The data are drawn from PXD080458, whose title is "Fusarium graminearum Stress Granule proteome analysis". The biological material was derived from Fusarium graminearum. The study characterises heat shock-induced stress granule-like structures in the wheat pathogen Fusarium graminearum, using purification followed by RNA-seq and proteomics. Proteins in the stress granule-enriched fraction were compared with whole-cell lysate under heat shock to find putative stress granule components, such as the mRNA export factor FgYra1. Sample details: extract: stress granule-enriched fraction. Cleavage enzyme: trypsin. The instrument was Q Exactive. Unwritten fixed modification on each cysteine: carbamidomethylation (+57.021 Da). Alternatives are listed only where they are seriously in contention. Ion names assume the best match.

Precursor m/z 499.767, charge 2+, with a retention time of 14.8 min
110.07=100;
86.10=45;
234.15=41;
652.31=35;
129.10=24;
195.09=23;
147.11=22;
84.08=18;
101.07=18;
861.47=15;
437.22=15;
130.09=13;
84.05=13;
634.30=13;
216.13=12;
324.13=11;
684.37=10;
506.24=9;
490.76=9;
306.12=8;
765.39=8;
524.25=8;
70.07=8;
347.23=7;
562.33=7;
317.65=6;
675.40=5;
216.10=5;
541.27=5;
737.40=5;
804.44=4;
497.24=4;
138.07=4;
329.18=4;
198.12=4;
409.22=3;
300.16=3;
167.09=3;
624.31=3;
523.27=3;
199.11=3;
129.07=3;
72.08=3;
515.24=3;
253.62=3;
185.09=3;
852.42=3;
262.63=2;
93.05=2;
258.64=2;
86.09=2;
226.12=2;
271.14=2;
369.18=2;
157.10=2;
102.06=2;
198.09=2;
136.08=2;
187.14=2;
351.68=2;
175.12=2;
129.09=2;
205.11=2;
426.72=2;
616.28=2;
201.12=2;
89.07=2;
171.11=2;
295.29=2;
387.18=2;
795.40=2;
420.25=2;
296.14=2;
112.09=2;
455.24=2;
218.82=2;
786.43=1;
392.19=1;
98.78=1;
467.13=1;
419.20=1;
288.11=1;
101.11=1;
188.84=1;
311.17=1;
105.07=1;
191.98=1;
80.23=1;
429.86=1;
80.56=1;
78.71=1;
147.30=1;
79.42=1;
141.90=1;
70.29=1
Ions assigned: 147.11 y(1)+ +K, 234.15 y(2)+ +S, 347.23 y(3)+ +I, 562.33 y(5)+ +SQ, 675.40 y(6)+ +I, 804.44 y(7)+ +E, 861.47 y(8)+ +G, 195.09 b(2)+ +HG, 324.13 b(3)+ +E, 437.22 b(4)+ +I, 524.25 b(5)+ +S, 262.63 b(5)++, 652.31 b(6)+ +Q, 765.39 b(7)+ +I, 852.42 b(8)+ +S, 426.72 b(8)++, 129.10 y(1)-H2O+, 130.09 y(1)-NH3+, 216.13 y(2)-H2O+, 786.43 y(7)-H2O+, 306.12 b(3)-H2O+, 419.20 b(4)-H2O+, 506.24 b(5)-H2O+, 253.62 b(5)-H2O++, 634.30 b(6)-H2O+, 317.65 b(6)-H2O++, 167.09 a(2)+, 296.14 a(3)+, 409.22 a(4)+, 624.31 a(6)+, 737.40 a(7)+, 490.76 precursor-H2O++, 198.09 internal SQ-H2O, 201.12 internal IS, 216.10 internal SQ, 300.16 internal GEI, 311.17 internal ISQ-H2O, 329.18 internal ISQ, 84.05 imm. E-H2O, 84.08 imm. K-NH3, 86.10 imm. L/I, 101.07 imm. Q, 101.11 imm. K, 102.06 imm. E, 110.07 imm. H
Leading candidate: HGEISQISK
Assignment confidence: 99%
Not ruled out: -
Modified residues: none
Chemical formula: C42H71N13O15
Share of listed intensity explained: 82%
Cleavages seen: 8 of 8
From protein: Exosome complex component RRP45 (FUG_LOCUS407401, A0A2H3HIW3)
Measured neutral mass: 997.519 Da
Residues whose order the peaks leave open: none